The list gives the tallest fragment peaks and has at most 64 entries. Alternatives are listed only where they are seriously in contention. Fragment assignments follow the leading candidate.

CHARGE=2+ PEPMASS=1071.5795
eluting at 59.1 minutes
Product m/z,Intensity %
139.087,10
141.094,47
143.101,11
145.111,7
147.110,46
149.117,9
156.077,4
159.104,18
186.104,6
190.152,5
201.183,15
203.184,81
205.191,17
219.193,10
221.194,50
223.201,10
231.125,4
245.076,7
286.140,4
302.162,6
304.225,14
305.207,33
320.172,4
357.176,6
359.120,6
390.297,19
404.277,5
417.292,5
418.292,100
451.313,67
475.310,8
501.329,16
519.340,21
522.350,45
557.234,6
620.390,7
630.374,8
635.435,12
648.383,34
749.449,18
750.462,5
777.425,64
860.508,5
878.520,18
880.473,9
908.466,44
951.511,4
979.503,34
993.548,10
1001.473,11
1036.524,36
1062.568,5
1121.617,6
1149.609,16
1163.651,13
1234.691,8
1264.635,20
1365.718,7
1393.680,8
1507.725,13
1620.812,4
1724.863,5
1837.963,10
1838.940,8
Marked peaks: 418.29 b1 | 451.31 y1 | 777.43 b4 | 522.35 y2 | 908.47 b5 | 1036.52 b7 | 648.38 b3 | 979.50 b6 | 519.34 b2 | 1264.64 b9 | 390.30 a1 | 878.52 y5 | 1149.61 b8 | 501.33 b2-18 | 1507.73 b11 | 1163.65 y8 | 635.44 y3 | 993.55 y6 | 880.47 a5 | 1234.69 y9 | 630.37 b3-18 | 1393.68 b10 | 620.39 a3 | 245.08 int(DE) | 1365.72 y10 | 357.18 int(ENI) | 359.12 int(DEN) | 1121.62 a8 | 860.51 y5-18 | 1062.57 p-18(2+) | 1724.86 y13 | 1620.81 b12 | 951.51 a6 | 286.14 int(GLD)
Best hit: [iTRAQ8plex]-LTEEMAGLDENIAK[iTRAQ8plex] [confident]
Modifications: an iTRAQ 8-plex tag on the N-terminus and an iTRAQ 8-plex tag on K14 | Error: -2.6 ppm | Intensity explained: 59% | Backbone bonds with an ion: 13 of 13 | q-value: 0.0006 | Observed mass: 2141.144 Da

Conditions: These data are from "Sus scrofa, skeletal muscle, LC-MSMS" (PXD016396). The sample comes from Sus scrofa domesticus. Sample conditions: run type: fraction series; strain: Duroc x Landrace x Large White crossbred; material: longissimus dorsi skeletal muscle; multiplexed diets: control (1.31% lysine), lysine deficiency (0.83% lysine), lysine rescue, pooled reference; fraction: 8. The protein sample was treated with trypsin for digestion. For these measurements the instrument was Orbitrap Fusion and fragmentation was done by HCD.